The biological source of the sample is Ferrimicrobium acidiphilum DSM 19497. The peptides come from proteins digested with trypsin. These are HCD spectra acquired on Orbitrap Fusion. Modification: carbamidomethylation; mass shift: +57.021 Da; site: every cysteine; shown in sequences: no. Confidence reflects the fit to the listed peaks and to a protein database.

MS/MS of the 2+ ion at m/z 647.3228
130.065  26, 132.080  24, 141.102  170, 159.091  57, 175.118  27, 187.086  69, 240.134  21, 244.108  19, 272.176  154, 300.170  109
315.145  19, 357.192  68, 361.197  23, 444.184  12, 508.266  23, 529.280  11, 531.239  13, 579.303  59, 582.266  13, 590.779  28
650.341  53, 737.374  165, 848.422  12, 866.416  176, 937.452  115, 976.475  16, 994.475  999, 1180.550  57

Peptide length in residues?
It contains 11 residues.

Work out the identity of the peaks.
  175.118 y1
  361.197 y2
  508.266 y3
  579.303 y4
  650.341 y5
  737.374 y6
  866.416 y7
  937.452 y8
  994.475 y9
  1180.550 y10
  590.779 y10 2+
  300.170 b2
  357.192 b3
  582.266 y10-NH3 2+
  272.176 a2
  244.108 int(WG)
  315.145 int(WGA)
  159.091 immonium W

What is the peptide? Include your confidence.
* LWGAESAAFWR 99%

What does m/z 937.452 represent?
The m/z 937.452 peak is y8, meaning the last 8 residues (AESAAFWR), charge 1+.

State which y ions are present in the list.
y1, y2, y3, y4, y5, y6, y7, y8, y9 and y10.

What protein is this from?
DoxX (FEAC_16260, A0A0D8FUB3), residues 63 to 73.

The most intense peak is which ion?
Ion: y9. m/z: 994.475. Corresponds to the last 9 residues (GAESAAFWR), charge 1+.